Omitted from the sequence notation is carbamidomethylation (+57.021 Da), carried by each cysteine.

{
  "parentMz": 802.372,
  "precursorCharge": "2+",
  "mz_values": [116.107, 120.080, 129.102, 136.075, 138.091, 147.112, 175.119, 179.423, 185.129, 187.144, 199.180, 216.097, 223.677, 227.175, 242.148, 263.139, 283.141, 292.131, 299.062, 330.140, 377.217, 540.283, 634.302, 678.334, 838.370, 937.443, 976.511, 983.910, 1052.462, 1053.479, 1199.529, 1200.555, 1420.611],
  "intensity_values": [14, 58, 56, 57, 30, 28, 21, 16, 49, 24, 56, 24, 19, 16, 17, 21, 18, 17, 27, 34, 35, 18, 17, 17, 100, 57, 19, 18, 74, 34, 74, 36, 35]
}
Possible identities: {"IAGYFDVCSVSTER": 0.99}
Modified residues: only the fixed ones | Chemical formula: C69H106N18O24S | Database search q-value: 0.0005 | Measured neutral mass: 1602.729 Da | Order taken from the database: I1-A2, Y4-F5, S9-S11, T12-E13
Peak labels: 838.370 is y7, 1052.462 is y9, 1199.529 is b11, 120.080 is F immonium, 136.075 is Y immonium, 937.443 is y8, 185.129 is b2, 175.119 is y1, 242.148 is b3, 678.334 is y6, 292.131 is int AGY

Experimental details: Sample origin: Flavobacterium johnsoniae. Recorded for this sample: strain: CJ1827 (streptomycin-resistant derivative of ATCC 17061); material: cell lysate; medium: Casitone Yeast Extract (CYE); extract: anti-GFP co-immunoprecipitation after DSSO cross-linking. Digestion enzyme: trypsin. Data were collected on Q Exactive Plus. Multiply charged fragments may be listed at their singly charged m/z, since the data were charge-deconvoluted.